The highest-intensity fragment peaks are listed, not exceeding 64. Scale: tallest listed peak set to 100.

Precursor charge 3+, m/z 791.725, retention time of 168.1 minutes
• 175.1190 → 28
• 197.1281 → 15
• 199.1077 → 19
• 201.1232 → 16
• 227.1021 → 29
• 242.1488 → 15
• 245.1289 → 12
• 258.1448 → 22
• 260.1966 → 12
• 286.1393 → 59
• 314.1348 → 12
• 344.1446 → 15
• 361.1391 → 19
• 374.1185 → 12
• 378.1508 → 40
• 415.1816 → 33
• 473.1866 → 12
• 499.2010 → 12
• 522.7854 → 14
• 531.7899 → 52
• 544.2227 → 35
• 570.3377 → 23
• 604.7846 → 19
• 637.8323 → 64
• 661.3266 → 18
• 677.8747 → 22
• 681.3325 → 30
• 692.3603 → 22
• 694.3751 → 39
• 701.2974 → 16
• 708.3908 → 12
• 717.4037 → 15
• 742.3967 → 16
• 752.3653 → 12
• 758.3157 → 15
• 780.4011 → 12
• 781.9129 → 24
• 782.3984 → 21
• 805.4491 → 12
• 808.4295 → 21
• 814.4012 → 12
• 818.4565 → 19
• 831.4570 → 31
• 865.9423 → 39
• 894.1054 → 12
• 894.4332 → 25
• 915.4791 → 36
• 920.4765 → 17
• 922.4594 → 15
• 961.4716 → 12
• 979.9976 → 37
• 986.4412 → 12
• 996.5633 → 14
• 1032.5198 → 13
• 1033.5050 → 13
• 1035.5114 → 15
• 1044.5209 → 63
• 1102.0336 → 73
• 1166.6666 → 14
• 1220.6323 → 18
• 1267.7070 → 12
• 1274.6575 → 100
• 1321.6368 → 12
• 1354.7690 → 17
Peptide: [+57.0215]-IDEEVDIDIPEKDLEVTTSR, good
Modified residues: carbamidomethylation on the N-terminus
Elemental formula: C100H165N25O41
Calculated mass: 2372.1595 Da
Intensity explained: 53%
Bonds covered: 10 of 19
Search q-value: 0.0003
Order taken from the database: I7-D8, P10-L14, E15-S19
Fragment annotation: 1274.6575 [y11], 1102.0336 [y19++], 637.8323 [y11++], 1044.5209 [y18++], 286.1393 [b2], 865.9423 [y15++], 694.3751 [y12++], 979.9976 [y17++], 915.4791 [y16++], 544.2227 [b4], 415.1816 [b3], 227.1021 [int PE], 175.1190 [y1], 692.3603 [y6], 258.1448 [a2], 808.4295 [y14++], 199.1077 [int PE-CO], 201.1232 [int VT], 344.1446 [int EVD], 758.3157 [b6], 1035.5114 [y18-H2O++], 374.1185 [int DEE], 473.1866 [int DEEV]

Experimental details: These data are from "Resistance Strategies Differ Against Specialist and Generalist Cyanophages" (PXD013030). Proteins extracted in 2% SDC with sonication, reduced, alkylated and digested twice with trypsin, desalted on C18 tips; label-free reverse-phase nanoLC (180 min gradient) on a Q Exactive Plus, positive mode, top-10 HCD. Conditions of this sample: organism: Synechococcus; treatment: uninfected. Proteins were subjected to digestion with trypsin. Fragmentation type: HCD.